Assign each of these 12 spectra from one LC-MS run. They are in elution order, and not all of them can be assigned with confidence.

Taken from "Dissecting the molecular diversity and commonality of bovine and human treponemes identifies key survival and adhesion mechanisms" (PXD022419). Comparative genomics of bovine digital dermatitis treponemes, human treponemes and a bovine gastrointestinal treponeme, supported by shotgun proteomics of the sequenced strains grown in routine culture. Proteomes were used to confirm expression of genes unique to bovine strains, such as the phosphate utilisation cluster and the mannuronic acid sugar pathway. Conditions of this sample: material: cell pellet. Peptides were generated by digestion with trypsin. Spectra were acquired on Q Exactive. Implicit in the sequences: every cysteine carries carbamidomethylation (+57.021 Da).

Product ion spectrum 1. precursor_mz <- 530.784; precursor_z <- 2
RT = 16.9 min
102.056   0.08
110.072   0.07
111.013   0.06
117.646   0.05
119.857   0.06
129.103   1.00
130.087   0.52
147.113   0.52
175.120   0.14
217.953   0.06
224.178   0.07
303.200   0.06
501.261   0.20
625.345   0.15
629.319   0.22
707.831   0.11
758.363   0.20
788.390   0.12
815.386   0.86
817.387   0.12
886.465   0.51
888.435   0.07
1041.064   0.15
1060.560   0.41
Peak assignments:
mz,ion
129.103,y1-H2O
815.386,b7
130.087,y1-NH3
147.113,y1
1060.560,precursor
629.319,b5
758.363,b6
501.261,b4
102.056,imm. E
303.200,y3
Putative peptide: RLCAQEGVK
Posterior probability: 0.90
Cleavages seen: 5 of 8

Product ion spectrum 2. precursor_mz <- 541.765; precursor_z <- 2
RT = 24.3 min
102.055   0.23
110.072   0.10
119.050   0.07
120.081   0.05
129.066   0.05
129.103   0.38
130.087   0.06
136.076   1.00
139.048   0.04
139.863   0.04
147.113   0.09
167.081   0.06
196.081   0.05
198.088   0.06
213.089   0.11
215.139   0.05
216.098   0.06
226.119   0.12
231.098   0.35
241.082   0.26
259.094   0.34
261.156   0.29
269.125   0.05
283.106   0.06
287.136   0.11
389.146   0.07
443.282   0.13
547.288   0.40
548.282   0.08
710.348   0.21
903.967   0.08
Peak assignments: -
Putative peptide: none found

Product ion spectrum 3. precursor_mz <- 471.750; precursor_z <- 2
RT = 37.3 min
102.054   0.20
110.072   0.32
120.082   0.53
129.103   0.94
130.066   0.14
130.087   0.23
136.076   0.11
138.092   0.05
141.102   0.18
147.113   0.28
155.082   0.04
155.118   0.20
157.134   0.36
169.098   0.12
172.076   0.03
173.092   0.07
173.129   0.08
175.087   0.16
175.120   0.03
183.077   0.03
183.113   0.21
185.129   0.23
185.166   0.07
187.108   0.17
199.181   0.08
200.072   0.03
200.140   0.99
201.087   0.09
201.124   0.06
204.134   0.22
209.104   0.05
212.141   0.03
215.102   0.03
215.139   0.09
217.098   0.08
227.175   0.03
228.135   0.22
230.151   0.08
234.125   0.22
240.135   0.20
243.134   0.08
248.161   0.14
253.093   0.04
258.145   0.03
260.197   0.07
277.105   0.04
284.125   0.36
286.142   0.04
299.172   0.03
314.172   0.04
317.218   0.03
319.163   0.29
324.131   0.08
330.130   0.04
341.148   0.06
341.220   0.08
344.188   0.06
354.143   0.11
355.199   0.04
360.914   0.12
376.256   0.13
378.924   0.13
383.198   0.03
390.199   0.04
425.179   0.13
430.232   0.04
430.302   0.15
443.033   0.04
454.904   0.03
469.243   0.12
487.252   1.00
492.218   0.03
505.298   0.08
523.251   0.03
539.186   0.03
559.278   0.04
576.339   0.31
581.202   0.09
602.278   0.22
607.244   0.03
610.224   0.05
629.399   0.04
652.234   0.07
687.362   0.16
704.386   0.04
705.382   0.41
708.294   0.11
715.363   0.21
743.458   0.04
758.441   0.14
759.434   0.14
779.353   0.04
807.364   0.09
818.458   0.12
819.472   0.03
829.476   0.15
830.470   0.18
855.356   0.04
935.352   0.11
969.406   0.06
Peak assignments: -
Putative peptide: no confident match
A peptide near this m/z would explain some peaks: NFTDHAPADVIEAEKTK [z=4] - y1 147.113, y2 248.161, y3 376.256, y4 505.298, y5 576.339, y6 705.382, y7 818.458, b9 969.406

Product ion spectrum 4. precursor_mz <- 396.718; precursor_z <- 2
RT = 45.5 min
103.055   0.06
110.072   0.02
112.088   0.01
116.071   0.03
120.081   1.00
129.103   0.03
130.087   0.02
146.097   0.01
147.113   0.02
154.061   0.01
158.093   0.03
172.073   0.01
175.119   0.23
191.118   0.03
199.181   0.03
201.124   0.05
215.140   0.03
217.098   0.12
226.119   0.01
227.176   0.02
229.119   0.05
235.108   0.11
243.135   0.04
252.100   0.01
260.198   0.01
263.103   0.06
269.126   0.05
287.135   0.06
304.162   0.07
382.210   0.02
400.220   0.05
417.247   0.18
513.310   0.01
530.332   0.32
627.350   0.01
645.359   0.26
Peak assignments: -
Putative peptide: unassigned

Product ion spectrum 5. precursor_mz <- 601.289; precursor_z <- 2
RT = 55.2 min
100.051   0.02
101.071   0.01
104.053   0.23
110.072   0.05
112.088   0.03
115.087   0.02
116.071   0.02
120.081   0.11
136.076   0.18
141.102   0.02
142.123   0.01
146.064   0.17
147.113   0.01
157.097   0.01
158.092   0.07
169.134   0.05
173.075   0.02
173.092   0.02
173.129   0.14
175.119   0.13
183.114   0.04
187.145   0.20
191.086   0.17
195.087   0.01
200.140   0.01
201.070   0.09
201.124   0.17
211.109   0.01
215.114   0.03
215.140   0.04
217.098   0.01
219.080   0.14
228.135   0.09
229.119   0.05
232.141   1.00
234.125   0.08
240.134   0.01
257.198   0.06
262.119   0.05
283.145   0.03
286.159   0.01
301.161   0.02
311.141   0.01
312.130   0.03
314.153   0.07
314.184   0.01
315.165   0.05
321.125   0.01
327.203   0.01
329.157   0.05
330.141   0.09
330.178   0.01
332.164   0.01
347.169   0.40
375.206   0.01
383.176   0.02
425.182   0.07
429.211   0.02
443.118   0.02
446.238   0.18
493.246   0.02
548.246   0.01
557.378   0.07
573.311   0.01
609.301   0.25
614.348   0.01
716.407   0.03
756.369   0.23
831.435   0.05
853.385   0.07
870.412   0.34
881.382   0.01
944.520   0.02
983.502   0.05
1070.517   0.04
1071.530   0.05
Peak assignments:
mz,ion
870.412,y8
104.053,imm. M
191.086,a2
219.080,b2
175.119,y1
120.081,imm. F
201.070,b2-H2O
158.092,y1-NH3
853.385,y8-NH3
314.153,b3-H2O
983.502,y9
1071.530,y10 13C
1070.517,y10
112.088,imm. R-NH3
332.164,b3
Putative peptide: MSLAASGFFDR
Posterior probability: 0.60
Competing matches: anything else (confidence 0.40)

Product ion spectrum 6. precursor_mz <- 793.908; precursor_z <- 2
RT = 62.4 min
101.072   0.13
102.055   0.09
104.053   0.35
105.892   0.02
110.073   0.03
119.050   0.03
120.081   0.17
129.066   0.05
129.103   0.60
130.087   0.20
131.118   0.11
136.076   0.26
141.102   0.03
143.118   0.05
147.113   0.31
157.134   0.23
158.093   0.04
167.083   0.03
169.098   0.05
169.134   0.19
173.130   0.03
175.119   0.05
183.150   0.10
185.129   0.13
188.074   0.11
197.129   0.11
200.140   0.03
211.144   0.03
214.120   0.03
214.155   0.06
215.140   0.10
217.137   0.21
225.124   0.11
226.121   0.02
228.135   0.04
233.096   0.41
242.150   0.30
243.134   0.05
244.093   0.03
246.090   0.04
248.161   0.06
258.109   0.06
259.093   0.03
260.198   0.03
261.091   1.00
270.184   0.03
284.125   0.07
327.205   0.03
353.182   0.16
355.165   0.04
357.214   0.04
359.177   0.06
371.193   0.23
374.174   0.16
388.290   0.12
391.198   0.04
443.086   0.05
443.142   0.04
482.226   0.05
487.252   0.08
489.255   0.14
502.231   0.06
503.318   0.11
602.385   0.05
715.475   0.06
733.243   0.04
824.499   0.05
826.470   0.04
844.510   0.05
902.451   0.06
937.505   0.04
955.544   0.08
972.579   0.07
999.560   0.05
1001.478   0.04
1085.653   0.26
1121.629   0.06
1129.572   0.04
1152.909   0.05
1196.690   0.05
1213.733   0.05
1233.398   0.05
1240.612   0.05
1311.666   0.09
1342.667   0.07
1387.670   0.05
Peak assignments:
mz,ion
129.103,y1-H2O
147.113,y1
130.087,y1-NH3
101.072,imm. Q
102.055,imm. E
1311.666,b13
487.252,b5
1387.670,y13
357.214,y3-H2O
200.140,b2
Putative peptide: KAGETVQSANPEVEK
Posterior probability: 0.60
Competing matches: anything else (confidence 0.40)
Probable second peptide in the scan: MEIQLQELVDKIK [z=2] - y2 260.198, b2 261.091, b3 374.174, y3 388.290, b4 502.231, y4 503.318, y5 602.385, y6 715.475, y7 844.510, y8 972.579, y9 1085.653

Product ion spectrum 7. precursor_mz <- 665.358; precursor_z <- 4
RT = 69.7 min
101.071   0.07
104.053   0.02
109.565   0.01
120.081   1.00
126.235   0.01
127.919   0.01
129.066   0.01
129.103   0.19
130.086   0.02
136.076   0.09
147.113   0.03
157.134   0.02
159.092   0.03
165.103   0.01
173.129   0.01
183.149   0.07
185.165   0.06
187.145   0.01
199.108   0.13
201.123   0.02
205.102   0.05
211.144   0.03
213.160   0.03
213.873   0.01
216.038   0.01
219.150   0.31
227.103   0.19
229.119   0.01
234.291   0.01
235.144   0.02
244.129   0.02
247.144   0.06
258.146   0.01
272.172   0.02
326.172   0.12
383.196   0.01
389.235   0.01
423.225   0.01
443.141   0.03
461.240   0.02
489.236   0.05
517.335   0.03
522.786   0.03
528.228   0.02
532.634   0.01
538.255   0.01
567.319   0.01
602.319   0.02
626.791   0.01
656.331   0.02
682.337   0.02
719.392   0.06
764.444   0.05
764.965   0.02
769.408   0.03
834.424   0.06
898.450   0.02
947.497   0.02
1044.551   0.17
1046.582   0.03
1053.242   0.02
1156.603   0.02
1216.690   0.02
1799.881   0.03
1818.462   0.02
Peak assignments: -
Putative peptide: no reliable match

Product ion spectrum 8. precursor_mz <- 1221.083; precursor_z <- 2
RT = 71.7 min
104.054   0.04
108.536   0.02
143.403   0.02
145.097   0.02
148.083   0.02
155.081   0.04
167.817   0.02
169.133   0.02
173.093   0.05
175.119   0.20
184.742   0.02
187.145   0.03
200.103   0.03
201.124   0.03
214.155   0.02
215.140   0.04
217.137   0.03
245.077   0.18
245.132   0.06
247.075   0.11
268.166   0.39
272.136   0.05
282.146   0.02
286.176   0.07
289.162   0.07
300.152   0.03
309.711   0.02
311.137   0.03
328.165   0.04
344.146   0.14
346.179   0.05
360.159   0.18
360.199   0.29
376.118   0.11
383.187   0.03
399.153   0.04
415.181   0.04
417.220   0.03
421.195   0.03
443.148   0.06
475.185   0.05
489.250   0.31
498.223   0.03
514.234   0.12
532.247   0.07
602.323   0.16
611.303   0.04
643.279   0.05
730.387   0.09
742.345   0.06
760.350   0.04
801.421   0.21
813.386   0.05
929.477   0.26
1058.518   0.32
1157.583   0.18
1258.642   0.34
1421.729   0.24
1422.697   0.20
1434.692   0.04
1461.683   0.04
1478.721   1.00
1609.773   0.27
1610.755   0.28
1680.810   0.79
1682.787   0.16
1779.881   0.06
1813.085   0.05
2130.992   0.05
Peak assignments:
mz,ion
1478.721,y13
1680.810,y15
268.166,b3-H2O
1258.642,y11
1058.518,y9
489.250,y4
360.199,y3
1609.773,y14
929.477,y8
1421.729,y12
801.421,y7
175.119,y1
1157.583,y10
360.159,int. LMD
245.077,int. DE
602.323,y5
344.146,int. DEV
514.234,b5-H2O
376.118,int. MDE
247.075,int. MD
730.387,y6
532.247,b5
286.176,b3
289.162,y2
245.132,int. LM
742.345,b7-H2O
1779.881,y16
643.279,b6-H2O
272.136,y2-NH3
475.185,int. MDEV
346.179,int. TLM
813.386,b8-H2O
173.093,b2
1461.683,y13-NH3
760.350,b7
415.181,int. DEVA
104.054,imm. M
328.165,int. QAQ
215.140,int. TL
155.081,b2-H2O
200.103,int. QA
217.137,int. LM-CO
201.124,int. TV
417.220,b4
187.145,int. TL-CO
145.097,a2
Putative peptide: ATLMDEVAMGYTVEQAQIEANR as its M+1 isotope
Posterior probability: 0.90
Cleavages seen: 20 of 21

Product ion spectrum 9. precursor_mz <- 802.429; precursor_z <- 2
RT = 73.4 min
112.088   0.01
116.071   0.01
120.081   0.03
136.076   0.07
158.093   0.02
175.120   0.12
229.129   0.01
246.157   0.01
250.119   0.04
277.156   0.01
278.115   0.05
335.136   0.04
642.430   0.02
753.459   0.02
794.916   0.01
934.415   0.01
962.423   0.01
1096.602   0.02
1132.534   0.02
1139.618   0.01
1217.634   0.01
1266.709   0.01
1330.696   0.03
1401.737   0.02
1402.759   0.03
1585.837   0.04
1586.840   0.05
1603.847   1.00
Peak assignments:
mz,ion
1603.847,precursor
175.120,y1
120.081,imm. F
158.093,y1-NH3
112.088,imm. R-NH3
246.157,y2
229.129,y2-NH3
Putative peptide: NTLFQAIVDNELAR
Posterior probability: 0.45
Competing matches: anything else (confidence 0.55)

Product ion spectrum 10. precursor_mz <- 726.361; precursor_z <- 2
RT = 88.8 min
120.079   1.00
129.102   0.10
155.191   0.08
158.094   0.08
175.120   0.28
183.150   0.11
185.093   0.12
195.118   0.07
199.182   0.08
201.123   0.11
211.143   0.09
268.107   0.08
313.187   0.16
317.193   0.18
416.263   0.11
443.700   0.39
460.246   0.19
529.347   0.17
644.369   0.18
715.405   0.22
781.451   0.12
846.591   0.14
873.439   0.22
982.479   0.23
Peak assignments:
mz,ion
175.120,y1
644.369,y6
416.263,y4
158.094,y1-NH3
Putative peptide: KSCERM(ox)IDLAGR
Posterior probability: 0.75
Competing matches: anything else (confidence 0.25)

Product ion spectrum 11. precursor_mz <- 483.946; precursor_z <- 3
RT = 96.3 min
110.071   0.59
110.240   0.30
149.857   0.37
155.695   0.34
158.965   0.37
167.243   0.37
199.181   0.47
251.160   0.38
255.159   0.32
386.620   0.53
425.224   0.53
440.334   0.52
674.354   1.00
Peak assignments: -
Putative peptide: unassigned

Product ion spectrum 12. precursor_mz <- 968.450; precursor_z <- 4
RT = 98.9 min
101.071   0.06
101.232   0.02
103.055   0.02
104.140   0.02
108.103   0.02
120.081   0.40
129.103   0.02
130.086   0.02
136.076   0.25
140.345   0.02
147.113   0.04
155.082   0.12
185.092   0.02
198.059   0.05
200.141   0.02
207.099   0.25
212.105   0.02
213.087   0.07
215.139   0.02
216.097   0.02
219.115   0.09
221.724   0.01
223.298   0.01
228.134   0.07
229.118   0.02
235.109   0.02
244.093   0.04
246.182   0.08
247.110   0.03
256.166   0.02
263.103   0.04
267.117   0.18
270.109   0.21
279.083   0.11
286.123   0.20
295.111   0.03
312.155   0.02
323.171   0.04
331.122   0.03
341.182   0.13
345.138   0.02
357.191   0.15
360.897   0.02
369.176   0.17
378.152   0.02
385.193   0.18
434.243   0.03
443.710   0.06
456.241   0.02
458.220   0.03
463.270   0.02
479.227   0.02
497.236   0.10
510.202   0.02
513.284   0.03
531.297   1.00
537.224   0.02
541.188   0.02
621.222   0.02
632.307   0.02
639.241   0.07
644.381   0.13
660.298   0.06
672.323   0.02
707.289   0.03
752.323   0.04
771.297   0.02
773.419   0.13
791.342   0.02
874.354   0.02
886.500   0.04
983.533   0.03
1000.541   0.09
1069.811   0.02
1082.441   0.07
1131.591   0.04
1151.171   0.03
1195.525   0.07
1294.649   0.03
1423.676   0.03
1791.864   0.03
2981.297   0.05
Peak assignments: -
Putative peptide: none found
A peptide near this m/z would explain some peaks: MYTNELSENLIDFM(ox)MMVPDGVQYMNLEIPGMVK [z=4] - y1 147.113, y2 246.182, b2 295.111, y4 434.243, b4 510.202, y5 531.297, b5 639.241, y6 644.381, b6 752.323, y7 773.419, b9 1082.441, y10 1131.591, b10 1195.525, y11 1294.649